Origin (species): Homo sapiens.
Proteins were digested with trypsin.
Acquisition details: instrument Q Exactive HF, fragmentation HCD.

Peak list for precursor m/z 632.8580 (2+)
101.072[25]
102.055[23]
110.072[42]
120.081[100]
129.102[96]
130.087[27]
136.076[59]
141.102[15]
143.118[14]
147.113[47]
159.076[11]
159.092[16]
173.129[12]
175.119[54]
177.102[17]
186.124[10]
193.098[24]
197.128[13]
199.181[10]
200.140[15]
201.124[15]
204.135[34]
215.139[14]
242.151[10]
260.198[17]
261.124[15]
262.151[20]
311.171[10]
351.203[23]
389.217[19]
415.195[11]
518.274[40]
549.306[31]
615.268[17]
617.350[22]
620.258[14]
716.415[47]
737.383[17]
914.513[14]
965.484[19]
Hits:
1. RFVN(deam)VVPTFGK (confidence 0.98)
PTMs: deamidation on N4
Elemental formula: C60H93N15O15
Mass error: +3.1 ppm
Backbone bonds with an ion: 6 of 10
From protein: Ubiquitin-like FUBI-ribosomal protein eS30 fusion protein (FAU, P62861)
Species: Homo sapiens
Peak annotations:
101.072[25] n/a
102.055[23] n/a
110.072[42] n/a
120.081[100] imm. F
129.102[96] y(1)-H2O
130.087[27] y(1)-NH3
136.076[59] n/a
141.102[15] n/a
143.118[14] n/a
147.113[47] y(1)
159.076[11] n/a
159.092[16] n/a
173.129[12] n/a
175.119[54] n/a
177.102[17] n/a
186.124[10] y(2)-H2O
193.098[24] n/a
197.128[13] n/a
199.181[10] n/a
200.140[15] n/a
201.124[15] n/a
204.135[34] y(2)
215.139[14] n/a
242.151[10] n/a
260.198[17] n/a
261.124[15] n/a
262.151[20] n/a
311.171[10] n/a
351.203[23] y(3)
389.217[19] n/a
415.195[11] n/a
518.274[40] b(4)
549.306[31] y(5)
615.268[17] n/a
617.350[22] b(5)
620.258[14] n/a
716.415[47] b(6)
737.383[17] n/a
914.513[14] b(8)
965.484[19] n/a